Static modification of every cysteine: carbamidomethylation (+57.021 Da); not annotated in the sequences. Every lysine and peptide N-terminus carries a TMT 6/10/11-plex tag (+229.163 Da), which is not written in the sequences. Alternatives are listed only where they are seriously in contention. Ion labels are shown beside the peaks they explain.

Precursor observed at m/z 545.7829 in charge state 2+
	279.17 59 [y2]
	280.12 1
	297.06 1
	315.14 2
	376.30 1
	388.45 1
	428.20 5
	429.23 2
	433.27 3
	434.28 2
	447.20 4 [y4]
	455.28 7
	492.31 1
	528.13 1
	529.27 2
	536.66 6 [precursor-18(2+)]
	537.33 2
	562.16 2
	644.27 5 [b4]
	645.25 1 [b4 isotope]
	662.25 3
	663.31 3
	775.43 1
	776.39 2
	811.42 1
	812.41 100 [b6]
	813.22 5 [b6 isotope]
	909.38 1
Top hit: EGIDPAPY
Conf.: confident, 98%
Alternative assignments: none found
Mods: only the fixed ones
Mass error: -3.0 ppm
Matched intensity: 79%
Backbone bonds with an ion: 2 of 7
Measured neutral mass: 1089.551 Da
Order not shown by the fragments: E1-D4, P5-A6, P7-Y8

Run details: The sample material stems from Rattus norvegicus. Conditions of this sample: strain: Han Wistar (RjHan:WI); time: 12 weeks on diet; diet: CDAA and CSAA animals mixed in one TMT plex. The sample was digested using trypsin. Acquired on Orbitrap Fusion Lumos with CID. Fragment tolerance: 0.5 m/z.